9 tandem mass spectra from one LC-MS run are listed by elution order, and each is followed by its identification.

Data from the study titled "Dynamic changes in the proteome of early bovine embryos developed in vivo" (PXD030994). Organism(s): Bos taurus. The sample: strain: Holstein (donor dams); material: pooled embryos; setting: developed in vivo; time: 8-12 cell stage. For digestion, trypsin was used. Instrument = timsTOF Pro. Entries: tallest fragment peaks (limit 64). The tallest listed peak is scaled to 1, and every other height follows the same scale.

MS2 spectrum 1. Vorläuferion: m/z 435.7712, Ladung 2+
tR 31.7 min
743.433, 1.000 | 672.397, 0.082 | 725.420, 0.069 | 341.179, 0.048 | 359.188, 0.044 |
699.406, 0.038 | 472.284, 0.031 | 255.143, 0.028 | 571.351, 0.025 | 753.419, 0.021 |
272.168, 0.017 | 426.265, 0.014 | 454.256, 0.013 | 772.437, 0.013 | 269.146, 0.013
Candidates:
1. VVTVEPVK: 0.90
Theoretical neutral mass: 869.5222 Da
Mass error: +6.5 ppm
Cleavages seen: 3 of 7
Ions assigned: 672.397 [y6]; 472.284 [y4]; 571.351 [y5]

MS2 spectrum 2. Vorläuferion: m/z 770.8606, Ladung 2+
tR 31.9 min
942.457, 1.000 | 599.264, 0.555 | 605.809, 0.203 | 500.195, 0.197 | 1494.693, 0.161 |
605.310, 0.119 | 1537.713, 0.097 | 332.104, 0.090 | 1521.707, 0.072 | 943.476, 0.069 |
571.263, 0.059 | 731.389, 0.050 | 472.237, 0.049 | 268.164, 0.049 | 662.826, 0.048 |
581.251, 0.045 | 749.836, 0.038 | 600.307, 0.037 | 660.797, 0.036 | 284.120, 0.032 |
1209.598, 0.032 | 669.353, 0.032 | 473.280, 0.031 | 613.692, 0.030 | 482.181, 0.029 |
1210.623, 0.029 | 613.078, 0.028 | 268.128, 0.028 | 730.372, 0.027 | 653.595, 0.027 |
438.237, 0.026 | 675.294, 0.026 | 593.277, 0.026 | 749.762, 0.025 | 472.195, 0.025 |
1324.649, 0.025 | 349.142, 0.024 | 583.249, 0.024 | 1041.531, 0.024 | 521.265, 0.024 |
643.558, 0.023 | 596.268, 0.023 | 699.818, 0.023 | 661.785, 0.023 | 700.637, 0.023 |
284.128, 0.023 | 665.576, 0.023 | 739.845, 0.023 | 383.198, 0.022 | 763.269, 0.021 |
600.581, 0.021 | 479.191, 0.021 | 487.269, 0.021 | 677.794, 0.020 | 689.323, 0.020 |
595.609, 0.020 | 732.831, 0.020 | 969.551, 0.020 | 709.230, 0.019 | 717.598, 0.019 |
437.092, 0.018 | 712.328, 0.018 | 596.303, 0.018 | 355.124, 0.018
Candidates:
1. SEDPAVPDQEGLQR: 0.90
Theoretical neutral mass: 1539.7165 Da
Mass error: -6.4 ppm
Cleavages seen: 6 of 13
Ions assigned: 942.457 [y8]; 599.264 [b6]; 500.195 [b5]; 605.310 [y11²⁺]; 332.104 [b3]; 268.164 [internal-PAV]; 662.826 [y12²⁺]; 581.251 [b6-H2O]; 284.120 [internal-DPA]; 1209.598 [y11]; 473.280 [y4]; 482.181 [b5-H2O]; 730.372 [y6]; 1324.649 [y12]; 1041.531 [y9]; 521.265 [y9²⁺]; 596.303 [y11-H2O²⁺]

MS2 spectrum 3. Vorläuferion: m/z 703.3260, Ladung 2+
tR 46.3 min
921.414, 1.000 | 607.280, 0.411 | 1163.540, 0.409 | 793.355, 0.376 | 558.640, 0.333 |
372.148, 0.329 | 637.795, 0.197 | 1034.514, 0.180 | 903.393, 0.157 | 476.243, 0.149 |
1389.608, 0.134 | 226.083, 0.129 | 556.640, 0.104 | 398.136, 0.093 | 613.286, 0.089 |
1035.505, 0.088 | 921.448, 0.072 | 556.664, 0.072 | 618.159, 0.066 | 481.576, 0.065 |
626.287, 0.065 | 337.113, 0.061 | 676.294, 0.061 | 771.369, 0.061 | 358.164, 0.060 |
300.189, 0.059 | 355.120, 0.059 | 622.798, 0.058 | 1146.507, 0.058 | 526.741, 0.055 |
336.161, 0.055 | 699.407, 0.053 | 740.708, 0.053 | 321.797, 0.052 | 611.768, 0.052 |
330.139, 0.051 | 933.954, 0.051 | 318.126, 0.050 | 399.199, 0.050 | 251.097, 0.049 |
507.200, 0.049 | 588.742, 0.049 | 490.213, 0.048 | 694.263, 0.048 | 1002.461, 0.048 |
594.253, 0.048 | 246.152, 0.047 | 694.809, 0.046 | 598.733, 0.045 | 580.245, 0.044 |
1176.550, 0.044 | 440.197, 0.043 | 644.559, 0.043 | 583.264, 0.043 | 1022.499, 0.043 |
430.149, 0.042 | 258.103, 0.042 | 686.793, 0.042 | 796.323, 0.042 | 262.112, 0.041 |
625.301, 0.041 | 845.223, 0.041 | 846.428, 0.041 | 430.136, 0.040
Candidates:
1. NQEIQWMETAR: 0.99
Theoretical neutral mass: 1404.6456 Da
Mass error: -5.8 ppm
Cleavages seen: 7 of 10
Ions assigned: 921.414 [y7]; 607.280 [y5]; 1163.540 [y9]; 793.355 [y6]; 372.148 [b3]; 637.795 [y10-NH3²⁺]; 1034.514 [y8]; 903.393 [y7-H2O]; 476.243 [y4]; 226.083 [b2-NH3]; 613.286 [b5]; 355.120 [b3-NH3]; 1146.507 [y9-NH3]; 318.126 [internal-WM]; 246.152 [y2]; 694.809 [precursor-NH3²⁺]

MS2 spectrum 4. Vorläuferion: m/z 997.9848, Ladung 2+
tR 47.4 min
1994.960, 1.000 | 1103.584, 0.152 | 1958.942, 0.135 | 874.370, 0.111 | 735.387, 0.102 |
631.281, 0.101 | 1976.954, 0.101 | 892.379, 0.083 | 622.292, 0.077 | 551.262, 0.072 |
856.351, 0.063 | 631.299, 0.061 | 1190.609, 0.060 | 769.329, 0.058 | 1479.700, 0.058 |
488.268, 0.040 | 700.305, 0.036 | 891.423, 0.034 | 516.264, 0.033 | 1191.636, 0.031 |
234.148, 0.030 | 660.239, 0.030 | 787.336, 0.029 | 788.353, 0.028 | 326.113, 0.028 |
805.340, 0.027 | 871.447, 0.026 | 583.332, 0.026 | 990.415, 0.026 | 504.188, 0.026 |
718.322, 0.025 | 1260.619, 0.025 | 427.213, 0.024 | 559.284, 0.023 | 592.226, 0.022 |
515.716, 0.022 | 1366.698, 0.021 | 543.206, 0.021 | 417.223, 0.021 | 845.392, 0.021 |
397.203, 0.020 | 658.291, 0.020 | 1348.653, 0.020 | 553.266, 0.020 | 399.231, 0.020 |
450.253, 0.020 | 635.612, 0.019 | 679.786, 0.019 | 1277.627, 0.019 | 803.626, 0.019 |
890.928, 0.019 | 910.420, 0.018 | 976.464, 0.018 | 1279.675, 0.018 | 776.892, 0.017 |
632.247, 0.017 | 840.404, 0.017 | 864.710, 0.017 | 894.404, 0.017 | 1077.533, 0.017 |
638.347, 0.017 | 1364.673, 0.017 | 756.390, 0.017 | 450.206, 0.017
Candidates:
1. LTTEADSSSPTGILATSESK: 0.99
Theoretical neutral mass: 1993.9692 Da
Mass error: -7.1 ppm
Cleavages seen: 11 of 19
Ions assigned: 1994.960 [precursor]; 1103.584 [y11]; 874.370 [b9-H2O]; 735.387 [y7]; 892.379 [b9]; 622.292 [y6]; 551.262 [y5]; 631.299 [b6]; 1190.609 [y12]; 1479.700 [y15]; 488.268 [a5]; 700.305 [b7-H2O]; 891.423 [y18²⁺+i]; 516.264 [b5]; 234.148 [y2]; 787.336 [b8-H2O]; 805.340 [b8]; 718.322 [b7]; 1260.619 [b13]; 427.213 [b4-H2O]; 1277.627 [y13]; 890.928 [y18²⁺]; 840.404 [y17²⁺]; 1364.673 [y14]

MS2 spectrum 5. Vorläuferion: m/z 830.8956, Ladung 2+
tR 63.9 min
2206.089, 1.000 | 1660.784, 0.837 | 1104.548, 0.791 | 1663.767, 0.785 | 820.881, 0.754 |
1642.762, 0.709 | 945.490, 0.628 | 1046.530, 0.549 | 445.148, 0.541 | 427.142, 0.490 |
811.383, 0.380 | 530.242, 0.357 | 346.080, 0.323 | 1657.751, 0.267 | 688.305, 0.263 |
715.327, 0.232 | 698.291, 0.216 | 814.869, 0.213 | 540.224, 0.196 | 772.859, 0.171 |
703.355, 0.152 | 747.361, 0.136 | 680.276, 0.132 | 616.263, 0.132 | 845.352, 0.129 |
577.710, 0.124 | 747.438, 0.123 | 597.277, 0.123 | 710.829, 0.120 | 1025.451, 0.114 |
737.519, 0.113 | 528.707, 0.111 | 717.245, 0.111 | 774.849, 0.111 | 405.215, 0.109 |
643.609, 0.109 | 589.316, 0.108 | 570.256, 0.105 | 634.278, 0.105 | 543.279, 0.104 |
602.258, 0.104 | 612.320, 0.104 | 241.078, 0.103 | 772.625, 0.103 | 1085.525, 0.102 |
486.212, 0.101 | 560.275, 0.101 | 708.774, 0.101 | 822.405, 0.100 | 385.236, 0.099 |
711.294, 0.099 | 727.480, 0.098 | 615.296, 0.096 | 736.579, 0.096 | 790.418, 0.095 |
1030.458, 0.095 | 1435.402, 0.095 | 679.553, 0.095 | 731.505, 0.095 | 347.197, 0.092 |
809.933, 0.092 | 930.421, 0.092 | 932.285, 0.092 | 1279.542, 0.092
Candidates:
1. VDDDLGTIENLEEAK: 0.90
Theoretical neutral mass: 1659.7839 Da
Mass error: -4.4 ppm
Cleavages seen: 6 of 14
Ions assigned: 1660.784 [precursor]; 945.490 [y8]; 1046.530 [y9]; 445.148 [b4]; 427.142 [b4-H2O]; 811.383 [b8-H2O]; 715.327 [y13-NH3²⁺]; 698.291 [b7-H2O]; 540.224 [b5-H2O]; 772.859 [y14-NH3²⁺]; 703.355 [y6]; 589.316 [y5]; 543.279 [y10-H2O²⁺]; 1085.525 [y10-H2O]; 347.197 [y3]

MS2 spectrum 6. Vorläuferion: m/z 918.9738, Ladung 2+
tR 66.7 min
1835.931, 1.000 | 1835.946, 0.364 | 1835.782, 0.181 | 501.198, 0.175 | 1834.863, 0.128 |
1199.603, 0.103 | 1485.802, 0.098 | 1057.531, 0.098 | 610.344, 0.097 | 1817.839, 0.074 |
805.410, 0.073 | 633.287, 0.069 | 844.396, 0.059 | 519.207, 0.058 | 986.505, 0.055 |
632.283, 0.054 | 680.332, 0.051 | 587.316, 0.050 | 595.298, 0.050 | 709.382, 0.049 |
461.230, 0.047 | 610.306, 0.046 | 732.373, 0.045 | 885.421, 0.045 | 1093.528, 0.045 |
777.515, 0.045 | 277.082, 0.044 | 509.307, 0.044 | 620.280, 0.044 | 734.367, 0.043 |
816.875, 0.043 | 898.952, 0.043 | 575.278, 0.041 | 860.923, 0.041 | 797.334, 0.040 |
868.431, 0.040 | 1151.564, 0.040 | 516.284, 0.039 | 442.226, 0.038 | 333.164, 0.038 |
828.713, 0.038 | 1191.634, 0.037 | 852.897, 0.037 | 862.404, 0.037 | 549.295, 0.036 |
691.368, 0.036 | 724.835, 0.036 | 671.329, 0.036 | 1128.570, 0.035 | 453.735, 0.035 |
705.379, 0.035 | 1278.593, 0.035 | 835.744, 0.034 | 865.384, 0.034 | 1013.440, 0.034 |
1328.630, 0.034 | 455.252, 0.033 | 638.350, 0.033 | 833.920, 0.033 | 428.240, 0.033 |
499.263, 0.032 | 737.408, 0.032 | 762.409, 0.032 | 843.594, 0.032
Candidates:
1. GLGPLAEAAAAGDGVAAAGAAR: 0.90
Theoretical neutral mass: 1835.9490 Da
Mass error: -8.7 ppm
Cleavages seen: 10 of 21
Ions assigned: 1199.603 [y15]; 1057.531 [y13]; 805.410 [y19²⁺]; 986.505 [y12]; 587.316 [y7]; 709.382 [b8]; 509.307 [b6]; 1151.564 [b14]; 516.284 [y6]; 691.368 [b8-H2O]; 1128.570 [y14]; 1328.630 [y16]; 638.350 [b7]; 833.920 [y20²⁺]; 499.263 [y6-NH3]; 762.409 [b9-H2O]

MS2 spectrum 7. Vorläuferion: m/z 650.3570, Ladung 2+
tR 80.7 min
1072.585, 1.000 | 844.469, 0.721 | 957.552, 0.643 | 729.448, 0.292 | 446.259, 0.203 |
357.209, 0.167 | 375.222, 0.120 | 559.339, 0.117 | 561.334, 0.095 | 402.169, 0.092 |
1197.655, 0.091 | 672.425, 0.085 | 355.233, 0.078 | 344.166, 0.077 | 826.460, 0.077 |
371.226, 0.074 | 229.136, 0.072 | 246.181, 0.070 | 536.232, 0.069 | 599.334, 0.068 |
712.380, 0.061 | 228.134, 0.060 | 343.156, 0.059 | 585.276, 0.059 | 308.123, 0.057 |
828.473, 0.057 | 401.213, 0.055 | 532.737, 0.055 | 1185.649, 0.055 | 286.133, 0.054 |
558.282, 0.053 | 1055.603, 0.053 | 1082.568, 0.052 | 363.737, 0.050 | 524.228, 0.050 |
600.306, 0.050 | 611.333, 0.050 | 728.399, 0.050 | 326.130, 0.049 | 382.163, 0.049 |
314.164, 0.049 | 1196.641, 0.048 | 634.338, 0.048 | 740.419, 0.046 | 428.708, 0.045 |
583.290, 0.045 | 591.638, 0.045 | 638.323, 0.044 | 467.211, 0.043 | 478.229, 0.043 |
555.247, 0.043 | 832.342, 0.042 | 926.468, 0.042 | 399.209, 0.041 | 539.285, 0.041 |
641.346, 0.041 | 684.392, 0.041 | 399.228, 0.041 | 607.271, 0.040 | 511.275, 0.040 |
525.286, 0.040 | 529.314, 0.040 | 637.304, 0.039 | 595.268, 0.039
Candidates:
1. NLDLDGIIAEVK: 0.99
Theoretical neutral mass: 1298.7082 Da
Mass error: -6.7 ppm
Cleavages seen: 10 of 11
Ions assigned: 1072.585 [y10]; 844.469 [y8]; 957.552 [y9]; 729.448 [y7]; 446.259 [y4]; 357.209 [y3-H2O]; 375.222 [y3]; 559.339 [y5]; 672.425 [y6]; 355.233 [internal-GIIA]; 826.460 [y8-H2O]; 246.181 [y2]; 228.134 [b2]; 343.156 [b3]; 1185.649 [y11]; 326.130 [b3-NH3]; 641.346 [precursor-H2O²⁺]

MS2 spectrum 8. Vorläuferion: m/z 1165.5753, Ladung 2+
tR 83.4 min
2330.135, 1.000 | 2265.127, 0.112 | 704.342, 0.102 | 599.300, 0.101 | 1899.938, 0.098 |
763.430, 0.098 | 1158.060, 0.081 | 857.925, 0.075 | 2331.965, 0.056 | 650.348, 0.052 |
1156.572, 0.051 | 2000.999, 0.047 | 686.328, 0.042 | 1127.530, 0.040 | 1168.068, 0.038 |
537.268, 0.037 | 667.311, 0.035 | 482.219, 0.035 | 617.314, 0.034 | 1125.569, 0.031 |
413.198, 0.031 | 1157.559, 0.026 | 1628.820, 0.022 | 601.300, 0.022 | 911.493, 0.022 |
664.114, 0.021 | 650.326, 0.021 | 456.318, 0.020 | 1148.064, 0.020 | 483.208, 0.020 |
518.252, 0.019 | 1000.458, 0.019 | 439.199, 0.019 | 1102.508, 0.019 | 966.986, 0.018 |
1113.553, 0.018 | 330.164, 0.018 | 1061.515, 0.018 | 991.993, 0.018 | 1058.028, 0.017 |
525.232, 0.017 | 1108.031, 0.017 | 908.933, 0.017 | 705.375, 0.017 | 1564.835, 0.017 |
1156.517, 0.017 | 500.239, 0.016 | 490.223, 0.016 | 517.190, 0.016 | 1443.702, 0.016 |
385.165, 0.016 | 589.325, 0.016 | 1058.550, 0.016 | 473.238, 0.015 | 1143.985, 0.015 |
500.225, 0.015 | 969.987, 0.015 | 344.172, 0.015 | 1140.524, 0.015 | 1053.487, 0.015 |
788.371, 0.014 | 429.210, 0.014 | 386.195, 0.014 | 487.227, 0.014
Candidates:
1. SELTSVSPNTGM(ox)TVFILNFEK: 0.90
Theoretical neutral mass: 2329.1512 Da
Mass error: -6.5 ppm
Cleavages seen: 8 of 20
Ions assigned: 2330.135 [precursor]; 704.342 [b7]; 599.300 [b6-H2O]; 1899.938 [y17]; 763.430 [y6]; 650.348 [y5]; 1156.572 [precursor-H2O²⁺]; 2000.999 [y18]; 686.328 [b7-H2O]; 537.268 [y4]; 617.314 [b6]; 413.198 [b4-H2O]; 518.252 [b5]; 1113.553 [y20-NH3²⁺]; 330.164 [b3]; 991.993 [y18-H2O²⁺]; 500.239 [b5-H2O]

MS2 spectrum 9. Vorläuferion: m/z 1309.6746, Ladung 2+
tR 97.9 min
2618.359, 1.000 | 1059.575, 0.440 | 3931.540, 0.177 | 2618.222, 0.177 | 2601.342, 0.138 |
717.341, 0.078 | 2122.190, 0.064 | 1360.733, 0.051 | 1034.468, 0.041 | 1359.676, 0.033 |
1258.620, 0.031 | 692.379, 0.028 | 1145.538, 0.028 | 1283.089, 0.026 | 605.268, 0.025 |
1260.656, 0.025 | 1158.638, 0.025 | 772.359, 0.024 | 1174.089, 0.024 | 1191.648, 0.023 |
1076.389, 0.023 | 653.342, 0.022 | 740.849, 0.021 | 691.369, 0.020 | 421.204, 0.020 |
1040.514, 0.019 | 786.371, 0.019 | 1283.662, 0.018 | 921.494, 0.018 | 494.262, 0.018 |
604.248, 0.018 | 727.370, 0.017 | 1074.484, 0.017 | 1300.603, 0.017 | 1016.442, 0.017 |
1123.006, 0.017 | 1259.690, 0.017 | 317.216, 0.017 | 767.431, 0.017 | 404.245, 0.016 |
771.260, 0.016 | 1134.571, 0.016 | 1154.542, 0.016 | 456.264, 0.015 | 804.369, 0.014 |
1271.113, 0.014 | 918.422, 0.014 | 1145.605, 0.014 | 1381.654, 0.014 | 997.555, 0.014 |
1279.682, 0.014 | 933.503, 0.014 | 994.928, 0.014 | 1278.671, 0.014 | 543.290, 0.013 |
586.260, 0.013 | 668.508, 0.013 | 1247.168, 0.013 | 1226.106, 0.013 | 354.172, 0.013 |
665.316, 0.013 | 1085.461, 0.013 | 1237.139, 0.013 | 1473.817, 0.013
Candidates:
1. LDM(ox)LDLSNNLLTTVPTGLWTSLGK: 0.90
Theoretical neutral mass: 2617.3673 Da
Mass error: -12.5 ppm
Cleavages seen: 11 of 23
Ions assigned: 2618.359 [precursor]; 1059.575 [y10]; 717.341 [b6]; 1360.733 [y13]; 1359.676 [b12]; 1258.620 [b11]; 1145.538 [b10]; 1158.638 [y11]; 653.342 [b6-CH4SO]; 691.369 [y6]; 786.371 [b7-H2O]; 1259.690 [y12]; 317.216 [y3]; 404.245 [y4]; 804.369 [b7]; 918.422 [b8]; 1473.817 [y14]